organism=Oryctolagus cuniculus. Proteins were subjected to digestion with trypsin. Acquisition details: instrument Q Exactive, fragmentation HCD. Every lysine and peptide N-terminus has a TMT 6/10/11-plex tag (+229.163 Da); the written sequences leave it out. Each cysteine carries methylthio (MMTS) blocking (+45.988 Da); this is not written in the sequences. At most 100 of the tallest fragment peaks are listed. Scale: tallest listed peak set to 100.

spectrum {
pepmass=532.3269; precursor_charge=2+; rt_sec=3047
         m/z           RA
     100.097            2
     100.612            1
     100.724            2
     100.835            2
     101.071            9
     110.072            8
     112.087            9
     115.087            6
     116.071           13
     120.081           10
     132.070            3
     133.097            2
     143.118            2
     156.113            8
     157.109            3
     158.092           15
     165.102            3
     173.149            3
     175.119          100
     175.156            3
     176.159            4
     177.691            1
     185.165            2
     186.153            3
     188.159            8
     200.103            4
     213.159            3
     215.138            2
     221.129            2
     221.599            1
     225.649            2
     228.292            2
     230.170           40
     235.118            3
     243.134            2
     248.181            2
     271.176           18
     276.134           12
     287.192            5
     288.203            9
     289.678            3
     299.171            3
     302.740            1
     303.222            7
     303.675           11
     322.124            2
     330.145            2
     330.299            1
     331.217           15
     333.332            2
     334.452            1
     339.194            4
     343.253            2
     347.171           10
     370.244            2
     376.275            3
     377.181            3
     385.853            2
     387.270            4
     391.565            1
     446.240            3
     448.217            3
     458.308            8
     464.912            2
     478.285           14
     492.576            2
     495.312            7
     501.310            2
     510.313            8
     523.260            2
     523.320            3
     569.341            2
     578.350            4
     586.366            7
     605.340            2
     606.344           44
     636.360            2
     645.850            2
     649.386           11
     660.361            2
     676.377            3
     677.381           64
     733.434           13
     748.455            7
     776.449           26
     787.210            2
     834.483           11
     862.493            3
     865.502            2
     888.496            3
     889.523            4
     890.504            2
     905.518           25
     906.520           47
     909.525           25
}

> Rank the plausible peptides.
TFQAVIR (0.99)

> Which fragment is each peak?
y1 at 175.119, y2 at 288.203, y3 at 387.270, y4 at 458.308, y5 at 586.366, y6 at 733.434, b1 at 331.217, b2 at 478.285, b3 at 606.344, b4 at 677.381, b5 at 776.449, y1-18 at 157.109, y1-17 at 158.092, y2-17 at 271.176, y3-17 at 370.244, y5-17 at 569.341, b4-17 at 660.361, a1 at 303.222, a3 at 578.350, a4 at 649.386, a5 at 748.455, prec-18(2+) at 523.320, internal VI-28 at 185.165, internal QA at 200.103, internal VI at 213.159, internal FQ at 276.134, internal QAV at 299.171, internal FQA at 347.171, internal FQAV at 446.240, immonium Q at 101.071, immonium R-17 at 112.087, immonium F at 120.081, cleaved tag at 230.170

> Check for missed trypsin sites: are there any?
Missed cleavages: none.

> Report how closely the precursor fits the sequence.
We calculate m/z 532.3267, so the error is +0.4 ppm.